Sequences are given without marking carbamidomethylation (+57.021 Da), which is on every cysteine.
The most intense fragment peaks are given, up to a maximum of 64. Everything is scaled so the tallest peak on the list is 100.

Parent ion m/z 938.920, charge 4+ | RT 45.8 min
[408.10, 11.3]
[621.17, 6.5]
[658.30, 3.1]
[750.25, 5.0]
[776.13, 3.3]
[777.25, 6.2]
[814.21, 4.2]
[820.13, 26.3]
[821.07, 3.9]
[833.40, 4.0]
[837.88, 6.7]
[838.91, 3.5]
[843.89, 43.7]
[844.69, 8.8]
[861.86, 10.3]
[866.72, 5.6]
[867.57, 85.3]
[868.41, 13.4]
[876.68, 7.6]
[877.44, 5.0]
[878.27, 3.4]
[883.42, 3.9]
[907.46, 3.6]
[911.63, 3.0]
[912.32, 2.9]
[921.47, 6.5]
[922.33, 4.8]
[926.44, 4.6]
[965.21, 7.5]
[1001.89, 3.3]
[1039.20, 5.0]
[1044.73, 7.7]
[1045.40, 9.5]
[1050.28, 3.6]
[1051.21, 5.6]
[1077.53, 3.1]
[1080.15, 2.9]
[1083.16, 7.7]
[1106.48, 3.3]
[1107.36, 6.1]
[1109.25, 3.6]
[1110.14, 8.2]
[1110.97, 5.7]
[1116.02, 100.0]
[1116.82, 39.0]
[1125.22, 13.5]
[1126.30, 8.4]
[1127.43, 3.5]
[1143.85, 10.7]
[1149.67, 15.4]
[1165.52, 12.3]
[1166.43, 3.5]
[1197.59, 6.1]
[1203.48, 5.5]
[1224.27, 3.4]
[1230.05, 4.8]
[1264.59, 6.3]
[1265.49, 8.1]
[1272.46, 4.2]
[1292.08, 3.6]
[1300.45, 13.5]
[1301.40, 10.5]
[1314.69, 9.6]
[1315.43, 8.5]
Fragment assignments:
408.10 y3 +TCK
621.17 y5 +NV
750.25 y6 +E
965.21 y8 +SQ
1125.22 y9 +C
1224.27 y10 +V
1116.02 b20²⁺
1165.52 b21²⁺ +V
820.13 b22³⁺ +Q
1265.49 b23²⁺ +A
843.89 b23³⁺
1149.67 b31³⁺
1314.69 b24²⁺ or y23-H2O²⁺
1126.30 y9 iso1
Putative peptide: DM[Oxidation]TN[Deamidated]GSCKPVNTFVHEPLADVQAVCSQENVTCK
Match probability: 0.35
Competing matches: DM[Oxidation]TNGSCKPVN[Deamidated]TFVHEPLADVQAVCSQENVTCK (confidence 0.20); DMTN[Deamidated]GSCKP[Oxidation]VNTFVHEPLADVQAVCSQENVTCK (confidence 0.05)
Positional isomers that this scan does not fully resolve.
Measured neutral mass: 3751.651 Da

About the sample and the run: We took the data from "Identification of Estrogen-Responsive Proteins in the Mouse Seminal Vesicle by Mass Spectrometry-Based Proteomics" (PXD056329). Material from Mus musculus was analysed. The sample: strain: CD-1; material: seminal vesicle; health: orchidectomized; treatment: vehicle (corn oil); time: 5 days daily injection, 24 h after last dose. The protein sample was treated with trypsin for digestion. What were the spectra measured on? LTQ Orbitrap Velos. Fragment m/z values are accurate only to about 0.5.